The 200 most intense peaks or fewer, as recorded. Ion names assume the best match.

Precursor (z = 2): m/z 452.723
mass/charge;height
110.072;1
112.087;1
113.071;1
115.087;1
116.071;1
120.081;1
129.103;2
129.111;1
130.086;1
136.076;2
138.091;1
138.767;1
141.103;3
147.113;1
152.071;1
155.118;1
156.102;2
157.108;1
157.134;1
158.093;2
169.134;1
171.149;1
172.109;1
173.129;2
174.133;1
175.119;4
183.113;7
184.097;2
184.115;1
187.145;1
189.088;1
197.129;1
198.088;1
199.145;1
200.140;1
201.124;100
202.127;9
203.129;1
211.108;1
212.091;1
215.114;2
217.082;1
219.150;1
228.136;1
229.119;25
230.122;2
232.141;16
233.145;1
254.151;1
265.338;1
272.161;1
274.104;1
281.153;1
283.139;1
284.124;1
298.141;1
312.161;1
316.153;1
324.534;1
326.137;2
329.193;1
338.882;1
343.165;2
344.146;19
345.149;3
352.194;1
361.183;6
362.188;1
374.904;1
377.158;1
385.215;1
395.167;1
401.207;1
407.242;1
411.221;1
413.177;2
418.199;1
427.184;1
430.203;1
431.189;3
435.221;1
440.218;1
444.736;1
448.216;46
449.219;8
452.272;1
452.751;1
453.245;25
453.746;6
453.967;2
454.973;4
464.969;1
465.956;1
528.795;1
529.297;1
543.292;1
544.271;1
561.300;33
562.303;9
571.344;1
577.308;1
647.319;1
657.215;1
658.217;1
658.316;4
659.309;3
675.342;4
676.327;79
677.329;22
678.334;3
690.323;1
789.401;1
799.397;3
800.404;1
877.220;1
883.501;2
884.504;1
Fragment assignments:
175.119: y1
232.141: y2
361.183: y3
448.216: y4
561.300: y5
281.153: y5++
676.327: y6
229.119: b2
344.146: b3
157.108: y1-H2O
158.093: y1-NH3
215.114: y2-NH3
430.203: y4-H2O
431.189: y4-NH3
543.292: y5-H2O
658.316: y6-H2O
211.108: b2-H2O
326.137: b3-H2O
201.124: a2
316.153: a3
189.088: internal SE-CO
217.082: internal SE
274.104: internal SEG
112.087: immonium R-NH3
202.127: a2 isotope
203.129: a2 2nd isotope
230.122: b2 isotope
233.145: y2 isotope
345.149: b3 isotope
362.188: y3 isotope
449.219: y4 isotope
562.303: y5 isotope
677.329: y6 isotope
678.334: y6 2nd isotope
Matches:
* DLN(deam)ISEGR: 99%
Chemical formula: C36H61N11O16
Explained intensity: 79%
Cleavages seen: 6 of 7
Precursor neutral mass: 903.431 Da
Residues whose order the peaks leave open: D1-L2

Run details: Taxonomy: Homo sapiens. The proteins had been digested by trypsin. The technique used to fragment the peptides was HCD.